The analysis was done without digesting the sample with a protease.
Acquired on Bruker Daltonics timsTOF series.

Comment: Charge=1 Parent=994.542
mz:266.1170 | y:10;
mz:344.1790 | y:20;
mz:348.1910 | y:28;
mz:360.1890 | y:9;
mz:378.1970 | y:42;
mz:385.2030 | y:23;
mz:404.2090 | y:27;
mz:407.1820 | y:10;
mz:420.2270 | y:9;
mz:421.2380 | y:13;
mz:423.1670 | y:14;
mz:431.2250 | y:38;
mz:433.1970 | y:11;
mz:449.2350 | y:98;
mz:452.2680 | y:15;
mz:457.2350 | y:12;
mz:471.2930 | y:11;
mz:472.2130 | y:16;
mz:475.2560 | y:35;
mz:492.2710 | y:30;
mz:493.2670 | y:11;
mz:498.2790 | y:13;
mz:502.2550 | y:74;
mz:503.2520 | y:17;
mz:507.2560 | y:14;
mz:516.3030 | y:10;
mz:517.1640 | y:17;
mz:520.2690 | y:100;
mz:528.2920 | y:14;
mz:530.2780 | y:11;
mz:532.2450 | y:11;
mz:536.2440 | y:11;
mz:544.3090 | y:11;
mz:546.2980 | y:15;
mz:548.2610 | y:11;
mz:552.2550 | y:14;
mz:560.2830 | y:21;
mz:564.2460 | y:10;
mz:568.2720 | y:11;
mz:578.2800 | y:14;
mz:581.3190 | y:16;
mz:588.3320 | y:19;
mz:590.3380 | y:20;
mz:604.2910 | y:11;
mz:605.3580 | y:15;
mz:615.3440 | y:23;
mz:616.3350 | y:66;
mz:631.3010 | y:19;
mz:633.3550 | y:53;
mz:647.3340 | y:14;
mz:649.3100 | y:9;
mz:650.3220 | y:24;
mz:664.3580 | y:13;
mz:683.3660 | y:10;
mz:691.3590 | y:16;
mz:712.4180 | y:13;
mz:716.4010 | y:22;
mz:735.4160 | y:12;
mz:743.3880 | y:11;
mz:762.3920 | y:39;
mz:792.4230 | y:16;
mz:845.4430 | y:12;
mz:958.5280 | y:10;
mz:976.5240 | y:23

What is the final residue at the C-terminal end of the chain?
Leucine or isoleucine (L/I).

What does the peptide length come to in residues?
Residue count: 9.

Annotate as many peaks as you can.
546.2980 → y5
378.1970 → b3
449.2350 → b4
520.2690 → b5
633.3550 → b6
762.3920 → b7
344.1790 → y3-H2O
528.2920 → y5-H2O
712.4180 → y7-H2O
431.2250 → b4-H2O
502.2550 → b5-H2O
615.3440 → b6-H2O
421.2380 → a4
492.2710 → a5
605.3580 → a6
976.5240 → precursor-H2O
348.1910 → internal YLA
385.2030 → internal AALE
493.2670 → a5 iso1
503.2520 → b5-H2O iso1

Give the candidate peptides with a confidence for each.
TYLAALETL [confident, 99%]

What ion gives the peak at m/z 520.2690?
The ion b5 gives the peak at m/z 520.2690; it corresponds to the first 5 residues (TYLAA), charge 1+.

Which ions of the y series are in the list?
y5.

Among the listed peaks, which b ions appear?
b3, b4, b5, b6 and b7.

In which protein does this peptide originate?
Aldehyde dehydrogenase, mitochondrial (ALDH2, P05091), residues 117 to 125.